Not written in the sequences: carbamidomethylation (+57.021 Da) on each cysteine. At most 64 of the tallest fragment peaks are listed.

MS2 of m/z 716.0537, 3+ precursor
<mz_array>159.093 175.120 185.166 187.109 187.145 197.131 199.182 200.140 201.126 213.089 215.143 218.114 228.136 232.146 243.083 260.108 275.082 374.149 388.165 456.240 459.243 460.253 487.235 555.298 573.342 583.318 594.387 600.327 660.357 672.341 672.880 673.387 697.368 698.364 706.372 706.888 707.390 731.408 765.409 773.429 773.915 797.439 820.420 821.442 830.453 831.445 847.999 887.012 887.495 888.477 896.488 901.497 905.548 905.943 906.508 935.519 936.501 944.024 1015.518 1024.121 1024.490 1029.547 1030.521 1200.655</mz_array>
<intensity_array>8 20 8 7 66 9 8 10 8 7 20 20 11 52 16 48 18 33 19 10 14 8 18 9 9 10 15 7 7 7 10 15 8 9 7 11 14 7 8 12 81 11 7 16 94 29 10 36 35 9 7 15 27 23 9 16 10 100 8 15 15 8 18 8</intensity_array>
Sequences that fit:
#1 VCNLIDSGTK[Dimethyl]EGASILLDGR [unlikely]
Observed mass: 2145.139 Da
Explained peaks:
y1 175.120
y2 232.146
b2 260.108
b3 374.149
internal CNL 388.165
a4 459.243
y4 460.253
b4 487.235
y5 573.342
b5 600.327
y13²⁺ 672.880
y13²⁺ M+1 673.387
y14-H2O²⁺ 707.390
y15-NH3²⁺ 765.409
y15²⁺ 773.915
y16-H2O²⁺ 821.442
y16²⁺ 830.453
y17²⁺ 887.012
y9 901.497
y18-NH3²⁺ 935.519
y18²⁺ 944.024
y19-NH3²⁺ 1015.518

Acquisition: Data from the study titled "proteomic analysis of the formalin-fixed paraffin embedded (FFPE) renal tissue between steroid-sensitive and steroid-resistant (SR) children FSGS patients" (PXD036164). organism=Homo sapiens. Sample conditions: material: kidney biopsy, formalin-fixed paraffin-embedded; clinical group: focal segmental glomerulosclerosis (children). Digest: trypsin. The peptide ions were fragmented by HCD; the mass spectrometer was Q Exactive HF.